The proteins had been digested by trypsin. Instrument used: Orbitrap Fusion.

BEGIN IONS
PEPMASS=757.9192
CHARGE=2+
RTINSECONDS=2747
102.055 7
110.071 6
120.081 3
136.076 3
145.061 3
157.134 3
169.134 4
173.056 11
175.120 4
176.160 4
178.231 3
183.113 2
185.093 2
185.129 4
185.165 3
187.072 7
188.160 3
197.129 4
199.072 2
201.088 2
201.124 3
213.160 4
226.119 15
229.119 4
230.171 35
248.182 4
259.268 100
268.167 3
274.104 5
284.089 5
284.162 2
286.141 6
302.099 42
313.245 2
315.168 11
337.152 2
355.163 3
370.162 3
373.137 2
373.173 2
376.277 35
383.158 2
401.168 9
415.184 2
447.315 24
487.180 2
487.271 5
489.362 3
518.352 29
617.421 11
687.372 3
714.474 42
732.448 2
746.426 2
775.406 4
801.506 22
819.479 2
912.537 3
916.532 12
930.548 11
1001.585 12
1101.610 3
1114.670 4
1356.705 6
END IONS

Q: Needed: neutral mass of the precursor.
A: Result 1513.824 Da; calc: (m/z − 1.00728) × 2.

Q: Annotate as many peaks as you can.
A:
- y1 +K[+229.1629], 376.28
- y2 +A, 447.32
- y3 +A, 518.35
- y4 +V, 617.42
- y5 +P, 714.47
- y6 +S, 801.51
- y7 +E, 930.55
- y8 +A, 1001.59
- y9 +L, 1114.67
- b2 +DG, 173.06
- b3 +E, 302.10
- b4 +V, 401.17
- y7-H2O, 912.54
- b3-H2O, 284.09
- b4-H2O, 383.16
- a2, 145.06
- a3, 274.10
- a4, 373.17
- int(LA-CO), 157.13
- int(PV-CO), 169.13
- int(SP), 185.09
- int(LA), 185.13
- int(VL-CO), 185.17
- int(GE), 187.07
- int(PV), 197.13
- int(AE), 201.09
- int(EV-CO), 201.12
- int(VL), 213.16
- int(EV), 229.12
- int(PVA), 268.17
- int(SPV), 284.16
- int(GEV), 286.14
- imm. E, 102.06
- intact tag, 230.17

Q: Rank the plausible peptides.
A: DGEVLAESPVAAK[+229.1629] (0.99)

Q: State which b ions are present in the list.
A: b2, b3 and b4.

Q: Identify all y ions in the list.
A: y1, y2, y3, y4, y5, y6, y7, y8 and y9.